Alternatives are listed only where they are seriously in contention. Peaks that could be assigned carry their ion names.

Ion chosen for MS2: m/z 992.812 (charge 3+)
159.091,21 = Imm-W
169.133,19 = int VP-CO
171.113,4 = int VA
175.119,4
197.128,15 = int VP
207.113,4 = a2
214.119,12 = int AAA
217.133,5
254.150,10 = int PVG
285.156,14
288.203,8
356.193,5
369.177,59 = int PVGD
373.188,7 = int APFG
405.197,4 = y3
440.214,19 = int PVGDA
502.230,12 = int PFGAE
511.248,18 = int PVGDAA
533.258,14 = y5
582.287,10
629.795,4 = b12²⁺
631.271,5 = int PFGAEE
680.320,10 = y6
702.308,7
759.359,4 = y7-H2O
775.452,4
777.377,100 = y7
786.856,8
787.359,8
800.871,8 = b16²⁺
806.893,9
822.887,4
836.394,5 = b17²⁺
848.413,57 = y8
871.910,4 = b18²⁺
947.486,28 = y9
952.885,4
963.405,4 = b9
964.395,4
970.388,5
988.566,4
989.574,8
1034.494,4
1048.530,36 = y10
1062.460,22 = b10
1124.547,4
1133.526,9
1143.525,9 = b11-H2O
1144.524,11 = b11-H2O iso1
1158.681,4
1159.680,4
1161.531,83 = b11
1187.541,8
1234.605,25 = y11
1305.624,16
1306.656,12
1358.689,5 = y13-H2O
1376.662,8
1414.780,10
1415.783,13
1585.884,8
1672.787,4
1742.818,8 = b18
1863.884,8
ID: SFGFNGHTDVVPVGDAAAWTVAPFGAEEK (prob. 99%)
Modifications: none
Molecular formula: C136H194N34O42
Matched intensity: 74%
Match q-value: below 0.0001
Observed mass: 2975.414 Da
Residues the ladder does not order: S1-D9, V13-A16, G25-A26, E27-K29

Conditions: The study covers Alteromonas macleodii and Ruegeria pomeroyi DSS-3. Experimental condition: strain: DSS-3; material: cells; medium: acetate. Proteins were cut into peptides with trypsin. Note that the instrument was Orbitrap Fusion.